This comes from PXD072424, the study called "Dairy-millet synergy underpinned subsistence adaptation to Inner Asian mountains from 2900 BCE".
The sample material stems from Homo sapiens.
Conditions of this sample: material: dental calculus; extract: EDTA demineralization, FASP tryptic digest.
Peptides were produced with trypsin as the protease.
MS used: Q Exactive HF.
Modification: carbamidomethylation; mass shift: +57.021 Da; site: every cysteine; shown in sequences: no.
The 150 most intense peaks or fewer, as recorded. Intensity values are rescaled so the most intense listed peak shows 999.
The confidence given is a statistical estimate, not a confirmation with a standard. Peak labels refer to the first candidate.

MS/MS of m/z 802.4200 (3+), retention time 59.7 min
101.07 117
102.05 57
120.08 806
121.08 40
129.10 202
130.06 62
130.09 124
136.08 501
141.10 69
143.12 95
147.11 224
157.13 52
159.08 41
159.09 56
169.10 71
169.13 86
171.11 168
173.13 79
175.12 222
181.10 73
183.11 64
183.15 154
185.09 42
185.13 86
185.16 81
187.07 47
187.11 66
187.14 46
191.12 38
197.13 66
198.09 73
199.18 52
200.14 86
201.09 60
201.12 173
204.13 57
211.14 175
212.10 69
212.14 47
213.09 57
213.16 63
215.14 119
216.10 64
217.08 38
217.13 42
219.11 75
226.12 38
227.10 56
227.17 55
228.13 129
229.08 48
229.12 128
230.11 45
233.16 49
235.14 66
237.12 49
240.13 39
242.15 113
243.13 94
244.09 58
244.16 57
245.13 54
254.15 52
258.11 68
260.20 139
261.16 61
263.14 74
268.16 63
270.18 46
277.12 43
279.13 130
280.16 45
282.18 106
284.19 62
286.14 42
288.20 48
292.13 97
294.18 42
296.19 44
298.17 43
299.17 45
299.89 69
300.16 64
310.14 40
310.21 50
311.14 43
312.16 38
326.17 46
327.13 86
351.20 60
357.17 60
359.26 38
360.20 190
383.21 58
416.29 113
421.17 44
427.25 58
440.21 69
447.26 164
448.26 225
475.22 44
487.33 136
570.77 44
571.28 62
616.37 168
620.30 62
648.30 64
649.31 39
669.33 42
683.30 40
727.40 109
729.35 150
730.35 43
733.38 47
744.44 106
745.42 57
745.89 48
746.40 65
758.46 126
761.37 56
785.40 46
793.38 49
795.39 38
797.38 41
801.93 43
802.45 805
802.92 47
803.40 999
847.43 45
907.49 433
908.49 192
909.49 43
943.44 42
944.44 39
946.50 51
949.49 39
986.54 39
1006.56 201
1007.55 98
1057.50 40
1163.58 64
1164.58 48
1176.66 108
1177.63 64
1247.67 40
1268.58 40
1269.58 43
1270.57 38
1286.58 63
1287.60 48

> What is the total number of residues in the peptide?
22 residues in total.

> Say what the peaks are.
{"147.11": "y1+", "260.20": "y2+", "359.26": "y3+", "416.29": "y4+", "487.33": "y5+", "244.16": "y5++", "616.37": "y6+", "907.49": "y8+", "1006.56": "y9+", "1176.66": "y11+", "171.11": "b2+", "284.19": "b3+", "649.31": "b6+", "1057.50": "b9+", "129.10": "y1-H2O+", "130.09": "y1-NH3+", "727.40": "y7-NH3+", "1268.58": "b12-H2O+", "1269.58": "b12-NH3+", "143.12": "a2+", "212.10": "TAG-H2O internal", "228.13": "AGV internal", "230.11": "TAG internal", "242.15": "AGL internal", "258.11": "EAG internal", "270.18": "GLV internal", "357.17": "EAGV internal", "101.07": "imm. Q", "102.05": "imm. E", "120.08": "imm. F", "136.08": "imm. Y", "121.08": "imm. F M+1", "908.49": "y8+ M+1", "909.49": "y8+ M+2", "1007.55": "y9+ M+1", "1270.57": "b12-NH3+ M+1"}

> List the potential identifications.
LGLSDYFFNTAGLVYQEAGVLK
Confidence in the match: 99%

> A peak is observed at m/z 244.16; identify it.
It is y5++ at m/z 244.16: the last 5 residues (AGVLK), charge 2+.